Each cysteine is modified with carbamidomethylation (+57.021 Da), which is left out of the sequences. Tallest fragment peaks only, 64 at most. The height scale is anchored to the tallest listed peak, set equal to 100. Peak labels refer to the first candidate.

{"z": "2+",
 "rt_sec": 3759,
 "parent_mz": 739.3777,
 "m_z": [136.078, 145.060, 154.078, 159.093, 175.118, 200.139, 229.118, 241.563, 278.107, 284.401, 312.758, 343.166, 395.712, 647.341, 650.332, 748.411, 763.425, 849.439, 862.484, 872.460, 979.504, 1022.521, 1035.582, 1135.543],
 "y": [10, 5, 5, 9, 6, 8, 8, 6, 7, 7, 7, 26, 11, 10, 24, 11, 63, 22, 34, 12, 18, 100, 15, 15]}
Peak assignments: 1022.521 -> y8, 763.425 -> y6, 862.484 -> y7, 343.166 -> b3, 650.332 -> y5, 229.118 -> b2, 175.118 -> y1
Sequence: LDNLCVIFDVNR (0.99)
Chemical formula: C64H104N18O20S
Explained intensity: 60%
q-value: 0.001
Species: Drosophila melanogaster
Residues the ladder does not order: L1-D2, F8-N11

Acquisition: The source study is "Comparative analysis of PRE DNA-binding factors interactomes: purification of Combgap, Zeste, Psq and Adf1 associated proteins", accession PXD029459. Derived from Drosophila melanogaster. Sample conditions: strain: S2 cells; material: nuclear extract; extract: immunoprecipitation eluate. Cleavage enzyme: trypsin. Instrument: Orbitrap Fusion Lumos.